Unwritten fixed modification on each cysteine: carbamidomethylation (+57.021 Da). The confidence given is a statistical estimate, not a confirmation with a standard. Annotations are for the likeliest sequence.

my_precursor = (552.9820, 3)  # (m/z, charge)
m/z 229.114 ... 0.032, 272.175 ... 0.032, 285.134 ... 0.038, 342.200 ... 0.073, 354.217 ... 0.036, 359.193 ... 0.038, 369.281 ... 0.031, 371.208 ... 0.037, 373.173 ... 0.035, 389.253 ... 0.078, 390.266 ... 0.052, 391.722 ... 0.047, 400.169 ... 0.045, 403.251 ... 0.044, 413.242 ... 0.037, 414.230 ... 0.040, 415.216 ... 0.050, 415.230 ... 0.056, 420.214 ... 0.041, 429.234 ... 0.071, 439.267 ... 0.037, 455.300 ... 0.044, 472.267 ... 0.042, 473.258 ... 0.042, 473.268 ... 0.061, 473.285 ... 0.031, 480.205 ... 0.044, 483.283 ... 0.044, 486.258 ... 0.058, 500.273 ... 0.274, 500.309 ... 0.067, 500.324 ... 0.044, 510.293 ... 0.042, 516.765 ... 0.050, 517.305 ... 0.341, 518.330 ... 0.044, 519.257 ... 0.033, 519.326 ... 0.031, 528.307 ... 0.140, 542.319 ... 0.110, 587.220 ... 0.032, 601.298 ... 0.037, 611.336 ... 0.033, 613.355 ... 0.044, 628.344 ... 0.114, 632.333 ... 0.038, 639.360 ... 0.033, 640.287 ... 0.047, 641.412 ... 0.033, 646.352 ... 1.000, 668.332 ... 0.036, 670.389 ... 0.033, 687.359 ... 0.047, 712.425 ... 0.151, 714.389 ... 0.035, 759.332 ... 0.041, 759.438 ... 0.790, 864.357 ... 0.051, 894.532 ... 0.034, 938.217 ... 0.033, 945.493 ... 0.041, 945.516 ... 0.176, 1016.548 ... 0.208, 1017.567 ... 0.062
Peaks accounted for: 646.352 [y5], 759.438 [y6], 517.305 [y4], 500.273 [y4-NH3], 1016.548 [y8], 945.516 [y7], 712.425 [b7], 528.307 [b5], 628.344 [y5-H2O], 389.253 [y3], 342.200 [internal-DLL], 429.234 [internal-SDLL], 500.309 [a5], 415.216 [b4], 613.355 [y10-NH3^2], 473.258 [y7^2], 510.293 [b5-H2O], 371.208 [internal-LAW], 413.242 [internal-DLLA], 714.389 [y12-NH3^2]
Peptide call: LVSDLLAWIEQTIR, probability 99%
Monoisotopic mass: 1655.9247 Da
Error: -0.3 ppm
Backbone bonds with an ion: 8 of 13
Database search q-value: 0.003
Precursor neutral mass: 1655.924 Da

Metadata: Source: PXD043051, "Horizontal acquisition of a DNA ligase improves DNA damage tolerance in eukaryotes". The material is from Adineta vaga. The sample: material: whole animal soluble protein extract. The digest was prepared with trypsin. The instrument used was timsTOF Pro.